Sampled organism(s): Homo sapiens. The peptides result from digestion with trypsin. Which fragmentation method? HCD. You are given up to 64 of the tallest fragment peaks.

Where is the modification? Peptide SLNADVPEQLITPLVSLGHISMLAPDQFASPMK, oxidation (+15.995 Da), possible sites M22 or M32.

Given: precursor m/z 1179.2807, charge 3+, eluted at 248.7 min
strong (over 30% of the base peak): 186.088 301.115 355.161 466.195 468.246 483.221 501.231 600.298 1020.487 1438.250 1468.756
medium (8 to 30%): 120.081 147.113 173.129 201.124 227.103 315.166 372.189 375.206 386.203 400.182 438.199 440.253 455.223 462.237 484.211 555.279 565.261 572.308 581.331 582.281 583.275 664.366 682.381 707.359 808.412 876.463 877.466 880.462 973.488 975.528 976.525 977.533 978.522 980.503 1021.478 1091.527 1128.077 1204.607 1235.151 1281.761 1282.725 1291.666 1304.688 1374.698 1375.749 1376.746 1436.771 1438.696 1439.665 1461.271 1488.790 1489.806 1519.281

The modification is on M22: SLNADVPEQLITPLVSLGHISM[Oxidation]LAPDQFASPMK. The ion evidence from y3 at 375.206, y9 at 1020.487 and y10 at 1091.527 matches a modified M22 and not a modification on M32.

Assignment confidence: 0.99
Interpreted peaks: 120.081 immonium F, 147.113 y1, 173.129 a2, 186.088 internal NA, 201.124 b2, 227.103 internal PE, 301.115 internal NAD, 315.166 b3, 355.161 internal PEQ, 375.206 y3, 386.203 b4, 400.182 internal NADV, 462.237 y4, 468.246 internal PEQL, 483.221 b5-H2O, 484.211 b5-NH3, 501.231 b5, 572.308 a6, 581.331 internal PEQLI, 582.281 b6-H2O, 583.275 b6-NH3, 600.298 b6, 682.381 internal PEQLIT, 808.412 y7, 973.488 y18 2+, 1020.487 y9, 1091.527 y10, 1128.077 y21 2+, 1204.607 y11, 1235.151 y23 2+, 1436.771 y27-CH4SO 2+, 1468.756 y27 2+